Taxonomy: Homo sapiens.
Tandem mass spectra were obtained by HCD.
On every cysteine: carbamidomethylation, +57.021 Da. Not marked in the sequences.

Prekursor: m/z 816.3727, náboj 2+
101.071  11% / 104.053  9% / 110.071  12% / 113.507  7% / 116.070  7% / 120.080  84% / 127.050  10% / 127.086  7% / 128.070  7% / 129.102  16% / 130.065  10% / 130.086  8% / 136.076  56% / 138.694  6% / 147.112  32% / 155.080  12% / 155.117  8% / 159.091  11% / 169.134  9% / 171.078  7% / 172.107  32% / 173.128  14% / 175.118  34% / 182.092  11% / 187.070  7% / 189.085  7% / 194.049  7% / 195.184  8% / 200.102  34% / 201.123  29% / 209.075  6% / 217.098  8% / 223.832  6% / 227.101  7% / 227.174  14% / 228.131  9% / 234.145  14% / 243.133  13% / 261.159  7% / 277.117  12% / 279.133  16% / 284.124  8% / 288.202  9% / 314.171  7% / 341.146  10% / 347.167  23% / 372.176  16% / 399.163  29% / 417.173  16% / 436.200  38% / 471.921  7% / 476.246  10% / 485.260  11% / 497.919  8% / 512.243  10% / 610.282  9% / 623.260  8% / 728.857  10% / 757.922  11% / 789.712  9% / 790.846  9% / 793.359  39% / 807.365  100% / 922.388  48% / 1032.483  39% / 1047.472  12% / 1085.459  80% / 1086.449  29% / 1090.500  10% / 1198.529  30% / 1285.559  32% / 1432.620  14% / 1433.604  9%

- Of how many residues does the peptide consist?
  14 residues.

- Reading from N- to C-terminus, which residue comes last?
  Lysine, i.e. K.

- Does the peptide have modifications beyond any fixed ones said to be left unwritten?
  Negative.

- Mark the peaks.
  147.11,y(1) +K
234.15,y(2) +S
436.20,y(4) +SD
793.36,y(7) +DEI
922.39,y(8) +E
1085.46,y(9) +Y
1198.53,y(10) +L
1285.56,y(11) +S
1432.62,y(12) +F
200.10,b(2) +QA
347.17,b(3) +F
129.10,y(1)-H2O
130.09,y(1)-NH3
182.09,b(2)-H2O
417.17,b(4)-NH3
101.07,a(1)
172.11,a(2)
807.37,precursor-H2O++
173.13,internal SL-CO
201.12,internal SL
243.13,internal EI
120.08,F immonium
136.08,Y immonium

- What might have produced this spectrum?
  QAFSLYEDEISDSK
ID confidence: very high, 99%
Runners-up: n/a

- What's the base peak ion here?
  m/z: 807.365 | Ion: precursor-H2O++ | Description: the whole peptide after loss of water

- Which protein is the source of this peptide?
  Vacuolar protein sorting-associated protein 35 (VPS35, Q96QK1), residues 609 to 622.